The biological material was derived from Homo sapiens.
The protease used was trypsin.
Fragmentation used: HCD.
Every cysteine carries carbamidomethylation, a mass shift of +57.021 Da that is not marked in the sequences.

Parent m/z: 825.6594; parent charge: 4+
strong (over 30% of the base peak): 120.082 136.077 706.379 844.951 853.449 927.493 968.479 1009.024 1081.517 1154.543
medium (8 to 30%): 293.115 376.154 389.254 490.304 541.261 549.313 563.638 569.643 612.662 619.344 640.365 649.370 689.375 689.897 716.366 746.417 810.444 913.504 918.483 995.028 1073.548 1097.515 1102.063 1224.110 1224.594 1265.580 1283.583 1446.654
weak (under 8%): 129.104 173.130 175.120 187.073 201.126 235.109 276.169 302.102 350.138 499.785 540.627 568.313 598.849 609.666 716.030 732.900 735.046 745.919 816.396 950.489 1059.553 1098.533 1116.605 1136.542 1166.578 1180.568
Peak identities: y1 at 175.120, y2 at 276.169, y3 at 389.254, y4 at 490.304, y5 at 619.344, y6 at 706.379, y7 at 853.449, y8 at 968.479, y9 at 1097.515, y10 at 1154.543, y11 at 1283.583, y12 at 1446.654, b10 2+ at 568.313, b12 2+ at 689.375, b13 2+ at 745.919, b14 2+ at 810.444, b14 3+ at 540.627, b15 3+ at 569.643, b16 2+ at 927.493, b17 2+ at 1009.024, b18 2+ at 1073.548, b18 3+ at 716.030, b19 2+ at 1102.063, b19 3+ at 735.046, b20 2+ at 1166.578, b21 2+ at 1224.110, b21 3+ at 816.396, y10-H2O at 1136.542, y11-H2O at 1265.580, b15-H2O 2+ at 844.951, b16-H2O 2+ at 918.483, int(LS-CO) at 173.130, int(EG) at 187.073, int(LS) at 201.126, int(SF) at 235.109, int(YE) at 293.115, int(GED) at 302.102, int(YEG) at 350.138, imm F at 120.082, imm Y at 136.077, b18 3+ isotope at 716.366, b13 2+ isotope at 746.417
Call: RALSSQHQARIEIESFYEGEDFSETLTR (high, 99%)
Elemental formula: C142H219N41O50; Mass error: +7.0 ppm; Share of listed intensity explained: 74%; Bond coverage: 17 of 27; Source protein: Endoplasmic reticulum chaperone BiP (HSPA5, P11021); Protein's organism: Homo sapiens; Order not fixed by the main ion series: R1-R10, I11-E12